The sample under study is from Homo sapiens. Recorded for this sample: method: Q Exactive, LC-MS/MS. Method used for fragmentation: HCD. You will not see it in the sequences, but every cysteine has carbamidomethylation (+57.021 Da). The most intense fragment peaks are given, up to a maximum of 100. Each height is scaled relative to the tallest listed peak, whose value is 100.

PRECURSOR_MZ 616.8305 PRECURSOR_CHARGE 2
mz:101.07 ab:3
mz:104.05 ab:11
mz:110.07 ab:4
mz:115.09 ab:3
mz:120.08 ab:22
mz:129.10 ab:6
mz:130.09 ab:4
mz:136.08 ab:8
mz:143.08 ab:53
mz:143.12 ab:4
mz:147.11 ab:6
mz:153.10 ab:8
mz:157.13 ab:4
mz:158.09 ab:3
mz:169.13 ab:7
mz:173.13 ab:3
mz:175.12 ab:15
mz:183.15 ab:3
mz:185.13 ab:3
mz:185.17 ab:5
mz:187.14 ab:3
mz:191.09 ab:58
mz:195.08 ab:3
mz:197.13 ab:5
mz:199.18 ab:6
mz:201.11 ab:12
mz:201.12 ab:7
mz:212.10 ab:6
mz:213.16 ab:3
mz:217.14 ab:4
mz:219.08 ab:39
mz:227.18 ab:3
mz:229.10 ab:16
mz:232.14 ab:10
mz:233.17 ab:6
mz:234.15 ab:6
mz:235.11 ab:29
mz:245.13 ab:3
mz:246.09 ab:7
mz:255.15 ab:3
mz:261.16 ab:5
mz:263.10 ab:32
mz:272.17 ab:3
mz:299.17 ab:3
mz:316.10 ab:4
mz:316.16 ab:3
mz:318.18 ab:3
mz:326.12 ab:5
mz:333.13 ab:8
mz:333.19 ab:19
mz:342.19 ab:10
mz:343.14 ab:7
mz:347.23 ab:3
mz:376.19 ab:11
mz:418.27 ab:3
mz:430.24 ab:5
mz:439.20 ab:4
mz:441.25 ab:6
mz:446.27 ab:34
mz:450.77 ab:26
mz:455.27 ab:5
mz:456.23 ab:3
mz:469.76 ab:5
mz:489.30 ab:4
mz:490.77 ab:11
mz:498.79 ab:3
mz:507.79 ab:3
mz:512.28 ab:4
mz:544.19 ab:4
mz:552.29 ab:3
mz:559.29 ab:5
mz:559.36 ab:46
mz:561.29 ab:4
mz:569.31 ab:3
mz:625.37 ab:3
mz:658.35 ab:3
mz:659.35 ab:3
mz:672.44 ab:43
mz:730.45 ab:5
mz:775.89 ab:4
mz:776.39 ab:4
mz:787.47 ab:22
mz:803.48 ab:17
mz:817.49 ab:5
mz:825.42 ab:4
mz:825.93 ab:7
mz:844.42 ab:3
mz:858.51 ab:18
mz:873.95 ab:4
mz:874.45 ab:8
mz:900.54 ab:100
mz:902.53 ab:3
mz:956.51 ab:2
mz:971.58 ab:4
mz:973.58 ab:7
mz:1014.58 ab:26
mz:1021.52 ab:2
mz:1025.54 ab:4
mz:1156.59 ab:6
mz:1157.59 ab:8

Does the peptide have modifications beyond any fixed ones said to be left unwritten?
None to report.

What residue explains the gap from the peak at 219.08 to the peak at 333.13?
A difference of 114.05 is observed; it matches asparagine (N), residue mass 114.04.

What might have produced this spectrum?
SMNPMLLLTGR
P(correct): 99%

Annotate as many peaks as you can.
175.12: y1+; 232.14: y2+; 333.19: y3+; 446.27: y4+; 559.36: y5+; 672.44: y6+; 803.48: y7+; 900.54: y8+; 450.77: y8++; 1014.58: y9+; 507.79: y9++; 219.08: b2+; 333.13: b3+; 158.09: y1-NH3+; 316.16: y3-NH3+; 498.79: y9-H2O++; 316.10: b3-NH3+; 544.19: b5-NH3+; 191.09: a2+; 199.18: internal-LL-CO; 201.11: internal-PM-CO; 212.10: internal-NP; 217.14: internal-ML-CO; 227.18: internal-LL; 229.10: internal-PM; 245.13: internal-ML; 246.09: internal-MN; 342.19: internal-PML; 343.14: internal-MNP; 455.27: internal-PMLL; 456.23: internal-NPML; 104.05: immonium M

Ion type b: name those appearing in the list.
b2 and b3.